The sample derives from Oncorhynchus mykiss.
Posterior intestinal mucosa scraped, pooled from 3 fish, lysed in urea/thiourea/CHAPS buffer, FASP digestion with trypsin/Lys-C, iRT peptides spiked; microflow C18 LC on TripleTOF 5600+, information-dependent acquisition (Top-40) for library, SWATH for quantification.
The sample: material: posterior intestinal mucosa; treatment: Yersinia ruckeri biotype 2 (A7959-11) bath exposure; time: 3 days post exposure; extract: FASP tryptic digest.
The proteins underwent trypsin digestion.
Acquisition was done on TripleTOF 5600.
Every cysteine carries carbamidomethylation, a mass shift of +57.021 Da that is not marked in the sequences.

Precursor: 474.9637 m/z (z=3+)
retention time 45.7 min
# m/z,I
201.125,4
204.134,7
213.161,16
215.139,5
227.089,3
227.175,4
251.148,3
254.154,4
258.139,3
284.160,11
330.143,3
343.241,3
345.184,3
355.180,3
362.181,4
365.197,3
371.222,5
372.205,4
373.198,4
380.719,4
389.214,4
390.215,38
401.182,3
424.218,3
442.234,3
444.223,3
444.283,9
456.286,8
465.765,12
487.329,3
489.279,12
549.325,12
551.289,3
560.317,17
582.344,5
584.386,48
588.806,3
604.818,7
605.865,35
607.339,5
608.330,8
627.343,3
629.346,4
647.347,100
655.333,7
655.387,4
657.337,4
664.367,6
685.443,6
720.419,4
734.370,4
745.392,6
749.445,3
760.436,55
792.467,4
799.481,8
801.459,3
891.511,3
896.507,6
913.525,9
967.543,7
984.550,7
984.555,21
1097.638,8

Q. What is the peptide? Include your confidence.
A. LVILANNTPALRK
Confidence in the match: 0.99

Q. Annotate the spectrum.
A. 584.386 (y(5)); 605.865 (y(11)²⁺); 984.555 (y(9)); 213.161 (b(2)); 549.325 (y(10)²⁺); 913.525 (y(8)); 1097.638 (y(10)); 799.481 (y(7)); 967.543 (y(9)-NH3); 896.507 (y(8)-NH3); 685.443 (y(6)); 487.329 (y(4))